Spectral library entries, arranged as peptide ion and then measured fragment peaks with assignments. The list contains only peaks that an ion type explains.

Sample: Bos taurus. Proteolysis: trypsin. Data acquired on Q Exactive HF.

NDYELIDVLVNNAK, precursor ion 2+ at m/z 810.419
(1098.6360,33) [y10]
(985.5770,65) [y9]
(968.5271,75) [y9-NH3]
(872.4883,71) [y8]
(658.3759,24) [y6]
(635.2678,20) [b5]
(545.3054,33) [y5]
(522.1819,33) [b4]
(446.2325,29) [y4]
(406.1974,21) [YEL internal]
(393.1387,45) [b3]
(315.1680,22) [y3-NH3]
(312.2281,24) [VLV internal]
(230.0781,53) [b2]
(202.0831,21) [a2]
(201.1231,53) [y2-NH3]
(200.1389,29) [y2-H2O]
(147.1132,49) [y1]
(136.0756,100) [immonium Y]
(130.0866,26) [y1-NH3]
(129.1022,57) [y1-H2O]
Confidence: 0.99

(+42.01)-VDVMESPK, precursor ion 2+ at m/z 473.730
(805.3776,16) [y7]
(690.3403,13) [y6]
(591.2797,31) [y5]
(331.1968,21) [y3]
(244.1640,33) [y2]
(147.1121,17) [y1]
(142.0858,53) [b1]
(129.1010,22) [y1-H2O]
(114.0914,89) [a1]
(84.0811,18) [immonium K-NH3]
(72.0812,100) [immonium V]
(70.0654,41) [immonium P]
Confidence: 0.99

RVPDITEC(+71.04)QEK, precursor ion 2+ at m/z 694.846
(1133.5237,52) [y9]
(1113.5317,56) [b9]
(811.4290,80) [b7]
(686.3361,69) [parent-NH3²⁺]
(578.2601,51) [y4]
(468.2566,100) [b4]
(276.1547,60) [y2]
(147.1128,74) [y1]
(129.1017,42) [y1-H2O]
Confidence: 0.99